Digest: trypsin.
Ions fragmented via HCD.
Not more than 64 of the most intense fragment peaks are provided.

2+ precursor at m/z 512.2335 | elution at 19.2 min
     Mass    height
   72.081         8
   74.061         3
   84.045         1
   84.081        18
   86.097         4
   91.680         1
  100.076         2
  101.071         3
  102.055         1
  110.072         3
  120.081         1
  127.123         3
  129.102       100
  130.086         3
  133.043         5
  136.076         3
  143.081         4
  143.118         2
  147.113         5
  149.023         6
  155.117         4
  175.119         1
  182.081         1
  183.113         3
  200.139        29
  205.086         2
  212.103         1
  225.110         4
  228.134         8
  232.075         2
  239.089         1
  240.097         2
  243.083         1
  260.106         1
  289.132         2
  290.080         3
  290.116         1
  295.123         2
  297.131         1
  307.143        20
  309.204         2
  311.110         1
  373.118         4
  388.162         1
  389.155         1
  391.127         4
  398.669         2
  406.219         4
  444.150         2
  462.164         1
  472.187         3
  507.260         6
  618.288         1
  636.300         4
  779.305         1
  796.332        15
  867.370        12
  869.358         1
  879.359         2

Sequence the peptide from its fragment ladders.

For precursor m/z 512.2335 and charge 2+: neutral mass 1022.452 Da.

y-ion series, C-terminus onward, starting at 19.018 (water plus a proton):
y1 147.113: +128.095 = K
y2 307.143: +160.030 = C(+57.02)
y4 507.260: +200.117 = a gap that may be L/I + S, or T + V (this step gives no order)
y5 636.300: +129.040 = E
y6 796.332: +160.032 = C(+57.02)
y7 867.370: +71.038 = A
Gap between the last y ion and the whole peptide (MH+): 156.09 = V with the terminal +57.02

b series, read from the N-terminus, starting from a proton (1.007):
b2 228.134: +227.127 = a gap that may be A + R, or L/I + N, or Q + V (this step gives no order)
b3 388.162: +160.028 = C(+57.02)

Putting the steps together: [Carbamidomethyl]-VAC[Carbamidomethyl]E{200.117}C[Carbamidomethyl]K. This is not a full sequence.

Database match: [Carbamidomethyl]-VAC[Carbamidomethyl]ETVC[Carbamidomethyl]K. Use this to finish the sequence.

200.117 = TV (calculated 200.116)
The whole peptide comes to 1022.453 Da, against 1022.452 measured.

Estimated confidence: 85%
Peak annotations:
72.081 imm V
74.061 imm T
84.045 imm E-H2O
84.081 imm K-NH3
102.055 imm E
129.102 a1
130.086 y1-NH3
133.043 imm C(cam)
147.113 y1
200.139 a2
228.134 b2
232.075 int(AC[Carbamidomethyl])
260.106 int(VC[Carbamidomethyl])
289.132 y2-H2O
290.080 int(C[Carbamidomethyl]E)
290.116 y2-NH3
307.143 y2
373.118 int(C[Carbamidomethyl]ET-H2O)
388.162 b3
391.127 int(C[Carbamidomethyl]ET)
398.669 y6++
462.164 int(AC[Carbamidomethyl]ET)
507.260 y4
618.288 y5-H2O
636.300 y5
779.305 y6-NH3
796.332 y6
867.370 y7